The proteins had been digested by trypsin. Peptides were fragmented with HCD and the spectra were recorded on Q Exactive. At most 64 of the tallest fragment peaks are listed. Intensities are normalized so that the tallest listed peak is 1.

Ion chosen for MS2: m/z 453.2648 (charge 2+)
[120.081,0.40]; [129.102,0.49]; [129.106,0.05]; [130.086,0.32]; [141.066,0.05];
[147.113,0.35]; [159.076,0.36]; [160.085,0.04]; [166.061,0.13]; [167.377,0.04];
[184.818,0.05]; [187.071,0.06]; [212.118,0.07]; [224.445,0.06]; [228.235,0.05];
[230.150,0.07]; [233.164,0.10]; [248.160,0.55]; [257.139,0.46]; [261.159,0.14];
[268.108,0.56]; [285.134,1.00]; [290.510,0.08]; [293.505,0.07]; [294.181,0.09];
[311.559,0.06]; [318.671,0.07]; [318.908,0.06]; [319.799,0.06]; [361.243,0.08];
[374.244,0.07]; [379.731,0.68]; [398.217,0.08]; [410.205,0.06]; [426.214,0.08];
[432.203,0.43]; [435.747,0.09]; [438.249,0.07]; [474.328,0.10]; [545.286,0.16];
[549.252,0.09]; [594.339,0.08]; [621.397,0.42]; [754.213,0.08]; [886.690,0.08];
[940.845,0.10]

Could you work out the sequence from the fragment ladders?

Precursor neutral mass is 904.515 Da (m/z 453.2648, charge state 2+).

The y series is read from the C-terminus and starts from water plus a proton (19.018):
y1 147.113: +128.095 = K
y2 248.160: +101.047 = T
y3 361.243: +113.083 = L/I
y4 474.328: +113.085 = L/I
y5 621.397: +147.069 = F
Last y ion to MH+: 284.13 = perhaps F + H (order unknown)

b ladder from the N-terminus, baseline proton = 1.007:
b2 285.134: +284.127 = perhaps F + H (order unknown)
b3 432.203: +147.069 = F
b4 545.286: +113.083 = L/I
Taking water and the last b ion from MH+ leaves 342.23 = an unassigned stretch

The steps fix <gap 284.127>FLLTK, where a mass stands for residues that they leave open. Read L as L or I.

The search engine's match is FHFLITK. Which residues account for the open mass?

FH weighs 284.127, for the gap of 284.127.
Peptide mass: 904.517 Da (calculated).

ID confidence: 0.99
Ion assignments:
147.113  y1
248.160  y2
361.243  y3
474.328  y4
621.397  y5
379.731  y6^2
285.134  b2
432.203  b3
545.286  b4
129.102  y1-H2O
130.086  y1-NH3
230.150  y2-H2O
257.139  a2
233.164  FL-CO internal
261.159  FL internal
374.244  FLI internal
398.217  HFL internal
120.081  immonium F